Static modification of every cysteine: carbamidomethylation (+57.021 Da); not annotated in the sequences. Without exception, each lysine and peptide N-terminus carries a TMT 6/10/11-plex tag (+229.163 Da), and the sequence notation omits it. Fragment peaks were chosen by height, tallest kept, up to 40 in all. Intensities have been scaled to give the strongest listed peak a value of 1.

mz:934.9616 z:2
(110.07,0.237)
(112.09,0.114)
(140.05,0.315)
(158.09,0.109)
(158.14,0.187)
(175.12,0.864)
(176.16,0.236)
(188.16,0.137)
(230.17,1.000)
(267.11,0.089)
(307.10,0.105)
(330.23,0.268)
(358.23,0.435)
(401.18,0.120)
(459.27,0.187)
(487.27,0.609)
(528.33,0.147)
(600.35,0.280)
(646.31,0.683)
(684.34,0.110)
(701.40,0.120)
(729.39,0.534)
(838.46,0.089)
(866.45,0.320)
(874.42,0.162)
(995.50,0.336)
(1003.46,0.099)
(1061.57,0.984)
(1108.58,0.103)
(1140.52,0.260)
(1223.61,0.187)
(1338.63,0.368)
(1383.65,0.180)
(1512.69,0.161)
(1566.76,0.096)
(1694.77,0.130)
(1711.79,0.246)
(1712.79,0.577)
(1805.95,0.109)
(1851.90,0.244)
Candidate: QELEHELDDLNER
Confidence: confident, 99%
Other candidates: none
PTMs: only the fixed ones
Chemical formula: C75[13C]4H126N21[15N]O30
Precursor error: -1.5 ppm
Species: Nematostella vectensis
Neutral mass: 1867.909 Da
Residues the ladder does not order: L10-E12
Annotated peaks: immonium H at 110.07; immonium R-17 at 112.09; y1-17 at 158.09; y1 at 175.12; cleaved tag at 230.17; int. EH at 267.11; a1 at 330.23; b1 at 358.23; y3-17 at 401.18; a2 at 459.27; b2 at 487.27; b3 at 600.35; y5 at 646.31; a4 at 701.40; b4 at 729.39; a5 at 838.46; b5 at 866.45; y7 at 874.42; b6 at 995.50; y8 at 1003.46; b7 at 1108.58; y9 at 1140.52; b8 at 1223.61; b9 at 1338.63

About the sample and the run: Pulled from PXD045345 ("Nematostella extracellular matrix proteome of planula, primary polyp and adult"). The sample originates from Nematostella vectensis. Conditions of this sample: material: decellularized mesoglea (extracellular matrix). enzyme=trypsin. The mass spectrometer used for acquisition was Q Exactive.